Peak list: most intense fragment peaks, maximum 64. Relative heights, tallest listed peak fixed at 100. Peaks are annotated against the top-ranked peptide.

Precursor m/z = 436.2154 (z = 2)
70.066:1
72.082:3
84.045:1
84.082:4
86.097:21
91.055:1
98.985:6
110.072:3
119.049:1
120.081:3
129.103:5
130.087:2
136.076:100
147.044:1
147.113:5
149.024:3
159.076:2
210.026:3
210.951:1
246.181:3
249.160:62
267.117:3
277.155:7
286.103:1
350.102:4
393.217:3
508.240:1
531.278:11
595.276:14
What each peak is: 147.113 y1, 246.181 y2, 393.217 y3, 508.240 y4, 595.276 y5, 277.155 b2, 129.103 y1-H2O, 130.087 y1-NH3, 531.278 y5-CH4SO, 249.160 a2, 350.102 internal SDM(+15.99), 72.082 imm. V, 84.082 imm. K-NH3, 86.097 imm. L/I, 136.076 imm. Y
Candidates:
1. YLSDM(+15.99)VK (99%)
Modified residues: oxidation on M5; Share of listed intensity explained: 88%; Cleavages seen: 5 of 6; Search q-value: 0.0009; Species: Helicobacter pylori; Stretches of unproven order: Y1-L2

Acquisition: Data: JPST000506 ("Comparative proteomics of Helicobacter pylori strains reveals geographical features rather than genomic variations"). Protease used: trypsin.